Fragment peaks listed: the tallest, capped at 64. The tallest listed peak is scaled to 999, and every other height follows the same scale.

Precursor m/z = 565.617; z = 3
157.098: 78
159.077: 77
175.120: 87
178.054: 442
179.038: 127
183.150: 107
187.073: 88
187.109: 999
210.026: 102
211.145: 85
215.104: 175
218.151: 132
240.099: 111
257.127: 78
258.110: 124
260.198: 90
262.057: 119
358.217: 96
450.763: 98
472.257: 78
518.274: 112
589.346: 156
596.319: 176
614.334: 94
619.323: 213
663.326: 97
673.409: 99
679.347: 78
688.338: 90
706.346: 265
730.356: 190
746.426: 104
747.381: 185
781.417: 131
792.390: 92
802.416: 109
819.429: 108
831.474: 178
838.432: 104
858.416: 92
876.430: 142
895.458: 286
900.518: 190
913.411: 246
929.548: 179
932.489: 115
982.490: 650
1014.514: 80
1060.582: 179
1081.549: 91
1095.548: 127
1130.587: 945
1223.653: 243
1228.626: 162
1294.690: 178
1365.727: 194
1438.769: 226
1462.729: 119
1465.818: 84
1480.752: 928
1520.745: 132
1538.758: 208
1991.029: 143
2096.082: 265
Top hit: (+43.01)-LYKEELEQTYHAK
Confidence: 75%
Other possibilities: anything else (25%)
Measured neutral mass: 1693.829 Da
What each peak is:
157.098: 78 (b1)
159.077: 77 (?)
175.120: 87 (?)
178.054: 442 (?)
179.038: 127 (?)
183.150: 107 (?)
187.073: 88 (?)
187.109: 999 (?)
210.026: 102 (?)
211.145: 85 (?)
215.104: 175 (?)
218.151: 132 (y2)
240.099: 111 (?)
257.127: 78 (?)
258.110: 124 (?)
260.198: 90 (?)
262.057: 119 (?)
358.217: 96 (?)
450.763: 98 (?)
472.257: 78 (?)
518.274: 112 (y4)
589.346: 156 (?)
596.319: 176 (?)
614.334: 94 (?)
619.323: 213 (y5)
663.326: 97 (?)
673.409: 99 (?)
679.347: 78 (y11-H2O 2+)
688.338: 90 (?)
706.346: 265 (b5)
730.356: 190 (y6-NH3)
746.426: 104 (?)
747.381: 185 (y6)
781.417: 131 (?)
792.390: 92 (?)
802.416: 109 (?)
819.429: 108 (b6)
831.474: 178 (?)
838.432: 104 (?)
858.416: 92 (y7-H2O)
876.430: 142 (y7)
895.458: 286 (?)
900.518: 190 (?)
913.411: 246 (?)
929.548: 179 (?)
932.489: 115 (?)
982.490: 650 (?)
1014.514: 80 (?)
1060.582: 179 (?)
1081.549: 91 (?)
1095.548: 127 (?)
1130.587: 945 (?)
1223.653: 243 (?)
1228.626: 162 (?)
1294.690: 178 (?)
1365.727: 194 (?)
1438.769: 226 (?)
1462.729: 119 (?)
1465.818: 84 (?)
1480.752: 928 (?)
1520.745: 132 (y12-H2O)
1538.758: 208 (y12)
1991.029: 143 (?)
2096.082: 265 (?)

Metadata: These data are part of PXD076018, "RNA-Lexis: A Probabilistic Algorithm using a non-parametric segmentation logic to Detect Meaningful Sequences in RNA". Taxon: Homo sapiens. Proteins were proteolysed with trypsin. Mass spectrometer: Orbitrap Exploris 480. These are deconvoluted peaks, so an ion of higher charge, the precursor included, can appear at its 1+ m/z.